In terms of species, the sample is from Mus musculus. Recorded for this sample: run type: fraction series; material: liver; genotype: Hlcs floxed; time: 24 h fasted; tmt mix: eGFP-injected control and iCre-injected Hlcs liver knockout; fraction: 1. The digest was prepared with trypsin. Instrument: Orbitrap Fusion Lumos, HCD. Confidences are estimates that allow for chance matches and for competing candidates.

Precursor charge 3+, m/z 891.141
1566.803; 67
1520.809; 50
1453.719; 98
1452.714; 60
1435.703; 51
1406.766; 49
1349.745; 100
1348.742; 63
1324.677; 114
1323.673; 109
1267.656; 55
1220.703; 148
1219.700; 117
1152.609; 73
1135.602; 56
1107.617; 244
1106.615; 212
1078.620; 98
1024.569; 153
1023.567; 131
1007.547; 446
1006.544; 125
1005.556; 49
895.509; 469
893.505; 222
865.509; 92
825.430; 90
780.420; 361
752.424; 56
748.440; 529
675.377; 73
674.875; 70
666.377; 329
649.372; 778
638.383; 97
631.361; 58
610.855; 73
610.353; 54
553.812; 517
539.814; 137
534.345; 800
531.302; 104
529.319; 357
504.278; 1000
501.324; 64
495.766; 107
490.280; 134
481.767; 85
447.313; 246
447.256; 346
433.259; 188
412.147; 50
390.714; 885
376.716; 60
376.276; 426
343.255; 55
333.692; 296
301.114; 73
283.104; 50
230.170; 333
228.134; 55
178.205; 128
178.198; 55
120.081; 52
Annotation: [(376.276, "y_1"), (447.313, "y_2"), (534.345, "y_3"), (649.372, "y_4"), (748.440, "y_5"), (895.509, "y_6"), (1023.567, "y_7"), (1152.609, "y_8"), (1323.673, "y_10"), (1452.714, "y_11"), (343.255, "b_1"), (529.319, "b_3"), (666.377, "b_4"), (333.692, "b_4^2+"), (780.420, "b_5"), (390.714, "b_5^2+"), (893.505, "b_6"), (447.256, "b_6^2+"), (1007.547, "b_7"), (504.278, "b_7^2+"), (1106.615, "b_8"), (553.812, "b_8^2+"), (1219.700, "b_9"), (610.353, "b_9^2+"), (1348.742, "b_10"), (674.875, "b_10^2+"), (631.361, "y_4-H2O"), (1005.556, "y_7-H2O"), (1006.544, "y_7-NH3"), (1435.703, "y_11-NH3"), (495.766, "b_7-NH3^2+"), (501.324, "a_3"), (638.383, "a_4"), (752.424, "a_5"), (865.509, "a_6"), (1078.620, "a_8"), (228.134, "int(NI)"), (283.104, "int(EGN-H2O)"), (301.114, "int(EGN)"), (120.081, "Imm-F"), (230.170, "tag ion"), (610.855, "b_9^2+ isotope"), (675.377, "b_10^2+ isotope"), (1024.569, "y_7 isotope"), (1107.617, "b_8 isotope"), (1220.703, "b_9 isotope"), (1324.677, "y_10 isotope"), (1349.745, "b_10 isotope"), (1453.719, "y_11 isotope")]
Matches:
1. (tmt)-LGEHNINVLEGNEQFVDSAK(tmt) (99%)
Modifications: a TMT 6/10/11-plex tag on the N-terminus and a TMT 6/10/11-plex tag on K20
Molecular formula: C111[13C]8H189N29[15N]2O38
Theoretical neutral mass: 2670.4019 Da
Matched intensity: 90%
Bond coverage: 17 of 19
From protein: Anionic trypsin-2 (Prss2, P07146)
Location: 73-92
Taxon: Mus musculus
Neutral mass: 2670.401 Da